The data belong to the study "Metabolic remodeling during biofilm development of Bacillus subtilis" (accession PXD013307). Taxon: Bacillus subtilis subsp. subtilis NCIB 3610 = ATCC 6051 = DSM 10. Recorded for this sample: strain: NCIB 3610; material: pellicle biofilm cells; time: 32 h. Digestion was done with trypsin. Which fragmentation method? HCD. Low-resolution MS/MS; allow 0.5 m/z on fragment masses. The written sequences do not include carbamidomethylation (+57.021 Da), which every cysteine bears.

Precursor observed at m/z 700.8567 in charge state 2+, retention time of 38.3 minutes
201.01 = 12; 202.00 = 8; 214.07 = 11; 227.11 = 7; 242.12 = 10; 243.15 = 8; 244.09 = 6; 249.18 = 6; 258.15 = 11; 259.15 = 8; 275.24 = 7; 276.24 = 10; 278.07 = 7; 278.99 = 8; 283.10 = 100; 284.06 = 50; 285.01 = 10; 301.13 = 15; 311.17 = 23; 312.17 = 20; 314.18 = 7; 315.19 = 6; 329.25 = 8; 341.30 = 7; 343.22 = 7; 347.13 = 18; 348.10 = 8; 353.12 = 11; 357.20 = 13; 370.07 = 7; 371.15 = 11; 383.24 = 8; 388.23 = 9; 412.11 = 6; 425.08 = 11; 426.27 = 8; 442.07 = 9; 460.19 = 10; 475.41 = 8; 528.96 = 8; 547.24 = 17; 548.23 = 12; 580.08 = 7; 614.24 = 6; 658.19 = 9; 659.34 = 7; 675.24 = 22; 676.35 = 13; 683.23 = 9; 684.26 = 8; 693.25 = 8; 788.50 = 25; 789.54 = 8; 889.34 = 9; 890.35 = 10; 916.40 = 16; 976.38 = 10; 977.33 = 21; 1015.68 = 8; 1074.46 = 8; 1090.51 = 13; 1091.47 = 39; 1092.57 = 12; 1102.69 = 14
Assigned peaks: 276.24 is y2; 283.10 is a2; 311.17 is b2; 347.13 is y3; 425.08 is b3; 460.19 is y4; 547.24 is y5; 675.24 is y6; 788.50 is y7; 789.54 is y7 13C; 889.34 is y8; 976.38 is y9; 1090.51 is y10
Proposed peptide: FYNSTLQSLAEK
Match probability: 0.99
Also possible: n/a
Mods: none
Elemental formula: C63H97N15O21
Theoretical neutral mass: 1399.6983 Da
Cleavages seen: 9 of 11
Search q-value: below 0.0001
Protein's organism: Bacillus subtilis
Residues the ladder does not order: F1-Y2, E11-K12